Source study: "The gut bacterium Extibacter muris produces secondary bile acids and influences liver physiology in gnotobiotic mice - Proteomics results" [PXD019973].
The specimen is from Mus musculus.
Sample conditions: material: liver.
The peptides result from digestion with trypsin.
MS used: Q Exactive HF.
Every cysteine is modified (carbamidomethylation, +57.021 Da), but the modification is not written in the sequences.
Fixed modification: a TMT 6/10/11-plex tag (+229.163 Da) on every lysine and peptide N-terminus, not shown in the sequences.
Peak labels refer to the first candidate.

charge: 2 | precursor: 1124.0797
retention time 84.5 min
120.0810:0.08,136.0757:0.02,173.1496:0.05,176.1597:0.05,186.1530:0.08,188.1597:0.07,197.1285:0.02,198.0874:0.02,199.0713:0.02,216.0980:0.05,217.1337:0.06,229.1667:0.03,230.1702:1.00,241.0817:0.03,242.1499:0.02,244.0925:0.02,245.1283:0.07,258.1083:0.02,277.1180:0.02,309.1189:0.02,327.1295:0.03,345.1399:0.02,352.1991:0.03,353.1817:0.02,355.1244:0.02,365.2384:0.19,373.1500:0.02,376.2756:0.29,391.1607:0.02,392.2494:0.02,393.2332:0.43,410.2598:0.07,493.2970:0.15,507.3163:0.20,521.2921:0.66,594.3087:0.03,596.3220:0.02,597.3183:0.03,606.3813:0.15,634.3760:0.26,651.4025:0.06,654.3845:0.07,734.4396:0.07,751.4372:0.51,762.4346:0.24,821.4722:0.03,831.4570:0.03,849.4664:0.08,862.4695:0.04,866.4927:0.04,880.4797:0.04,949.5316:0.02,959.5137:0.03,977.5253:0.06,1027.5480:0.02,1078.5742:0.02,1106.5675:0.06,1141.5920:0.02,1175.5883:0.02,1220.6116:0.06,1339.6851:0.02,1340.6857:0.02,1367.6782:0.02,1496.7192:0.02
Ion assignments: 230.1702 whole tag | 521.2921 b2 | 751.4372 y4 | 393.2332 b1 | 376.2756 y1 | 634.3760 b3 | 762.4346 b4 | 507.3163 y2 | 365.2384 a1 | 493.2970 a2 | 606.3813 a3 | 849.4664 b5 | 120.0810 F immonium | 654.3845 y3 | 734.4396 a4 | 245.1283 PF internal | 1106.5675 b7 | 217.1337 PF-CO internal | 1220.6116 b8 | 977.5253 b6 | 216.0980 QS internal | 862.4695 y5-H2O | 880.4797 y5 | 831.4570 b5-H2O | 821.4722 a5 | 959.5137 b6-H2O | 327.1295 SQE-H2O internal | 242.1499 QL internal | 345.1399 SQE internal | 949.5316 a6 | 1141.5920 y7 | 277.1180 FE internal | 1027.5480 y6 | 1367.6782 b9 | 373.1500 ENF-H2O internal | 1496.7192 b10 | 1340.6857 a9 13C | 391.1607 ENF internal | 136.0757 Y immonium | 1078.5742 a7 | 258.1083 QE internal | 1339.6851 a9 | 198.0874 QS-H2O internal | 244.0925 EN internal
Best hit: YQLQSQENFEPFMK
Chance of being right: 0.99
Modifications: only the fixed ones
Calculated mass: 2246.1447 Da
Precursor mass error: +0.0 ppm
Bonds covered: 13 of 13
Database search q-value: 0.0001
Protein's organism: Mus musculus
Order not shown by the fragments: none